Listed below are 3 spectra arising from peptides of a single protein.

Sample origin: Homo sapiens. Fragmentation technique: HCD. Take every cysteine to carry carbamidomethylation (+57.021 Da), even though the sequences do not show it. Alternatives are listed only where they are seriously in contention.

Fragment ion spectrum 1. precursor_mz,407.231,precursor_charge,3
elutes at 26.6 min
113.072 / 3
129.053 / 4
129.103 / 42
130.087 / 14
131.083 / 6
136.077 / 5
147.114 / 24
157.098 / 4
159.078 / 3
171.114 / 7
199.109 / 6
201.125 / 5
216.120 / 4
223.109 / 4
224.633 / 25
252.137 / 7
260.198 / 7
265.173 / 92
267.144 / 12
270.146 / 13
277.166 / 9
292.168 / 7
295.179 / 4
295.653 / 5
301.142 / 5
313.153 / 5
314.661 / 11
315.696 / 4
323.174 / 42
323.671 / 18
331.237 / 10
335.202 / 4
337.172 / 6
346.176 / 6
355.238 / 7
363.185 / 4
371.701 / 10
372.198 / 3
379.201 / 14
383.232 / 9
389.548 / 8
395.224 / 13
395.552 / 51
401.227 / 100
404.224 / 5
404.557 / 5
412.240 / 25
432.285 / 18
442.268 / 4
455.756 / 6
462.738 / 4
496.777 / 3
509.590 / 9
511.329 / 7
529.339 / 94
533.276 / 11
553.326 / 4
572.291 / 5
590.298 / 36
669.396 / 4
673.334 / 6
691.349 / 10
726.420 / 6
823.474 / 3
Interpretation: KYSPGGTPTAIK [99%]
Ion assignments: 401.227 (precursor-H2O+++); 529.339 (y5); 265.173 (y5++); 129.103 (y1-H2O); 590.298 (b6); 412.240 (y9-H2O++); 147.114 (y1); 432.285 (y4); 379.201 (b3); 130.087 (y1-NH3); 270.146 (internal PTA); 267.144 (b5++); 533.276 (b5); 691.349 (b7); 331.237 (y3); 383.232 (internal PTAI); 260.198 (y2); 292.168 (b2); 511.329 (y5-H2O); 171.114 (internal TP-CO); 252.137 (internal PTA-H2O); 673.334 (b7-H2O); 726.420 (y8-H2O); 346.176 (b7++); 455.756 (y10-H2O++); 337.172 (b7-H2O++); 131.083 (internal GT-CO); 199.109 (internal TP); 295.653 (b6++); 136.077 (imm. Y); 313.153 (internal PGGT); 572.291 (b6-H2O); 669.396 (y7-H2O); 335.202 (y7-H2O++); 315.696 (y6++); 159.078 (internal GT); 823.474 (y9-H2O)

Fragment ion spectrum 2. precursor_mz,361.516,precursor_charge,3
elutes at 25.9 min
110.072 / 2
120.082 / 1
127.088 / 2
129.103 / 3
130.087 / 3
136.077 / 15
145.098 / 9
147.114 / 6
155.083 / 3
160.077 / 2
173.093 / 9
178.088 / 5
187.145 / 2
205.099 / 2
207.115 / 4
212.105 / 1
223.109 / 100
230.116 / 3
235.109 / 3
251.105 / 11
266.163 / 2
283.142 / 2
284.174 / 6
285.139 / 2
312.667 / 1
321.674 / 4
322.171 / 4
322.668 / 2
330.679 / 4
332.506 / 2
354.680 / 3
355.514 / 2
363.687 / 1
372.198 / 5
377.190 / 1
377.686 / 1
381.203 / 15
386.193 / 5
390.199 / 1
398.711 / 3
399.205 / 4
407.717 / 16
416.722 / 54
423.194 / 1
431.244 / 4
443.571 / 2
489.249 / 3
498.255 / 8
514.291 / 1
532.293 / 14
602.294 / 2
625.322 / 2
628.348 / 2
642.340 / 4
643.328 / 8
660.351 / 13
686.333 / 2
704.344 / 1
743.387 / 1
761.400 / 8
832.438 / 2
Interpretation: SYATQTFHK [99%]
Ion assignments: 223.109 (a2); 416.722 (y7++); 407.717 (y7-H2O++); 381.203 (y6++); 136.077 (imm. Y); 532.293 (y4); 660.351 (y5); 251.105 (b2); 173.093 (internal AT); 145.098 (internal AT-CO); 498.255 (y8++); 643.328 (y5-NH3); 761.400 (y6); 284.174 (y2); 147.114 (y1); 372.198 (y6-H2O++); 642.340 (y5-H2O); 207.115 (internal YA-CO); 330.679 (y5++); 431.244 (y3); 321.674 (y5-H2O++); 489.249 (y8-H2O++); 155.083 (internal AT-H2O); 235.109 (internal YA); 129.103 (y1-H2O); 230.116 (internal TQ); 130.087 (y1-NH3); 110.072 (imm. H); 266.163 (y2-H2O); 332.506 (y8+++); 832.438 (y7); 285.139 (internal FH); 355.514 (precursor-H2O+++); 212.105 (internal TQ-H2O); 743.387 (y6-H2O); 120.082 (imm. F); 423.194 (b4)

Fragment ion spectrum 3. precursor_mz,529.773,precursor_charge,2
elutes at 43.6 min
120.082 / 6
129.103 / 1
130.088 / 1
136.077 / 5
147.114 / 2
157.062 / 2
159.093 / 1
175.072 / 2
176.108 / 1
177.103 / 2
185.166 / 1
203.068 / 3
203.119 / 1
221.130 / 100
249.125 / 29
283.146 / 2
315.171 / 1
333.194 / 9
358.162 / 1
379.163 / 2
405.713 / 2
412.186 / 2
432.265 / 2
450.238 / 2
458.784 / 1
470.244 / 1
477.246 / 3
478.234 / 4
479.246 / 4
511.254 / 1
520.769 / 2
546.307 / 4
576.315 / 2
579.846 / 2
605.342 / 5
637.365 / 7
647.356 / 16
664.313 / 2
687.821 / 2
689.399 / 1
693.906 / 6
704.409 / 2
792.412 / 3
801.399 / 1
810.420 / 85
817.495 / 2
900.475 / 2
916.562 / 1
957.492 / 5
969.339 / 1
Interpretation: TFYTNVWK [99%]
Ion assignments: 221.130 (a2); 810.420 (y6); 249.125 (b2); 647.356 (y5); 333.194 (y2); 120.082 (imm. F); 136.077 (imm. Y); 957.492 (y7); 546.307 (y4); 478.234 (internal YTNV); 479.246 (y7++); 792.412 (y6-H2O); 147.114 (y1); 520.769 (precursor-H2O++); 379.163 (internal YTN); 405.713 (y6++); 432.265 (y3); 412.186 (b3); 315.171 (internal TNV); 470.244 (y7-H2O++); 159.093 (imm. W); 129.103 (y1-H2O); 130.088 (y1-NH3)

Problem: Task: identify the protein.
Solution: Plasma kallikrein (KLKB1, P03952).

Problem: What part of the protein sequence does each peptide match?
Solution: SYATQTFHK (151-159), KYSPGGTPTAIK (169-180), TFYTNVWK (241-248).

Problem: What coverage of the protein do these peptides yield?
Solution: A total of 29 of 638 residues (5%).